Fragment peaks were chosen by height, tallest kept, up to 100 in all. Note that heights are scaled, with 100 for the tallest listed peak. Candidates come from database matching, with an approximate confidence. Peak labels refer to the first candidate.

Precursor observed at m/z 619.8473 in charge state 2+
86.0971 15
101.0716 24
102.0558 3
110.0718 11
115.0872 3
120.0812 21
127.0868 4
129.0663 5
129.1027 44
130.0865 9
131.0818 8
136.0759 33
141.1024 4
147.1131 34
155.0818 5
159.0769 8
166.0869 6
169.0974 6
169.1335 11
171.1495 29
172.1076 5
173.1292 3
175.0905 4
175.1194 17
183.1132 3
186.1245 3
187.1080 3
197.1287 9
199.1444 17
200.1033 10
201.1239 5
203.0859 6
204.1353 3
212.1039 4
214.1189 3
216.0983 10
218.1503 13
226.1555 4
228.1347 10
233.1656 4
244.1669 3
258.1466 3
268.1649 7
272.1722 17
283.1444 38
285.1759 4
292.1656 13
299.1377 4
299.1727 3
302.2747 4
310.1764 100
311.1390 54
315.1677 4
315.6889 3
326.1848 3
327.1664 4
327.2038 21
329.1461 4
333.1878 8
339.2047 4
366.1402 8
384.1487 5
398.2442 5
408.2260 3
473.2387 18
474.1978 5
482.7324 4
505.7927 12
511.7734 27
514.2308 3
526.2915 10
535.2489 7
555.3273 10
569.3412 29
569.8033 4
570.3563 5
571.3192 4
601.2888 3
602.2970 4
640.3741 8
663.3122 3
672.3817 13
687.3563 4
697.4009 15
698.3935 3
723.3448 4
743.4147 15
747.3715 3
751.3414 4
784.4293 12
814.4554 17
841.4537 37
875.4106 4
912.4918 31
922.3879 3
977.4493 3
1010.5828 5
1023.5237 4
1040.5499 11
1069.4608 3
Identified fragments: 175.1194 y1, 272.1722 y2, 569.3412 y5, 640.3741 y6, 697.4009 y7, 784.4293 y8, 841.4537 y9, 912.4918 y10, 1040.5499 y11, 199.1444 b2, 327.2038 b3, 398.2442 b4, 1023.5237 y11-NH3, 511.7734 y11-H2O++, 310.1764 b3-NH3, 171.1495 a2, 216.0983 int AGS, 299.1727 int VQA, 327.1664 int GAPT, 101.0716 Imm-Q
Sequence: VVQAGSGAPTVPR (99%)
Modified residues: none; Elemental formula: C53H91N17O17; Calculated monoisotopic mass: 1237.6779 Da; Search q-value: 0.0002; Source protein: HECT domain-containing protein (Esi_0112_0034, D8LCZ5); Position in protein: 4901-4913; Measured neutral mass: 1237.680 Da; Order not fixed by the main ion series: P9-V11

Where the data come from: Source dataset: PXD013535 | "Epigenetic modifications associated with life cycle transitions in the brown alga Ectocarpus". The sample was prepared from Ectocarpus siliculosus. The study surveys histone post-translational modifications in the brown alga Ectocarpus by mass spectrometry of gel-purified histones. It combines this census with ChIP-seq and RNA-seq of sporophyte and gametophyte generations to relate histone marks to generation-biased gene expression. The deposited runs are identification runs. Digestion of the proteins employed trypsin. Instrument and fragmentation method: Q Exactive HF-X, HCD.